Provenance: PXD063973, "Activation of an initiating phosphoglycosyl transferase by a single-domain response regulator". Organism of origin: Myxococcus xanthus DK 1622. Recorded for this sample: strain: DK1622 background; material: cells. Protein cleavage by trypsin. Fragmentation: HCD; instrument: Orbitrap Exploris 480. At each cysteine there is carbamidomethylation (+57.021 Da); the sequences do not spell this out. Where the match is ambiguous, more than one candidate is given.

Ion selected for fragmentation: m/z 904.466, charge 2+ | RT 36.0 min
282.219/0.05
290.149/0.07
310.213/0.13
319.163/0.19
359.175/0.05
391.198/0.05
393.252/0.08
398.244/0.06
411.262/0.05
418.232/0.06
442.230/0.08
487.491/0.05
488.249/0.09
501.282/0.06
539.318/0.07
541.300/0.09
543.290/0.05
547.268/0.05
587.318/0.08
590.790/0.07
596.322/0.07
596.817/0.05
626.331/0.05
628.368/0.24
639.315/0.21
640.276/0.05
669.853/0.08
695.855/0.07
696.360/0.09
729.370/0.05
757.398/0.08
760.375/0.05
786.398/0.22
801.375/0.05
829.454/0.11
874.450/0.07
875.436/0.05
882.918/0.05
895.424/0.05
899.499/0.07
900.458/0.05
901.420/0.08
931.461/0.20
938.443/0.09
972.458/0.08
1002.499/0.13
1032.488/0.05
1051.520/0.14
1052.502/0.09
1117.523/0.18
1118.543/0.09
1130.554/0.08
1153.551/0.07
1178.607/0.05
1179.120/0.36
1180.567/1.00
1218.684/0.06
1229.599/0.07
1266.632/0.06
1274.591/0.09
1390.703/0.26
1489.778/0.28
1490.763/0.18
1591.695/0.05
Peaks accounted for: {"319.163": "y4", "418.232": "y5", "628.368": "y7", "757.398": "y8", "442.230": "b4", "541.300": "b5", "801.375": "b7", "938.443": "b8", "1051.520": "b9", "1180.567": "b10", "590.790": "b10++", "639.315": "b11++", "1390.703": "b12", "695.855": "b12++", "1489.778": "b13", "310.213": "int(PLV)", "359.175": "int(QVM)", "411.262": "int(PLVT)", "539.318": "int(PLVTGA)", "696.360": "b12++ isotope"}
Proposed sequence: AIEQVMEHLEPLVTGAA
Est. probability: 99%
Could also be: none
PTMs: none | Chemical formula: C79H130N20O26S | Theoretical neutral mass: 1806.9186 Da | Share of listed intensity explained: 47% | Bond coverage: 9 of 16 | Protein match: arsenite-transporting ATPase (MXAN_5817, Q1D069) | Taxon: Myxococcus xanthus | Measured neutral mass: 1806.917 Da | Residues the ladder does not order: A1-Q4, M6-E7, T14-A17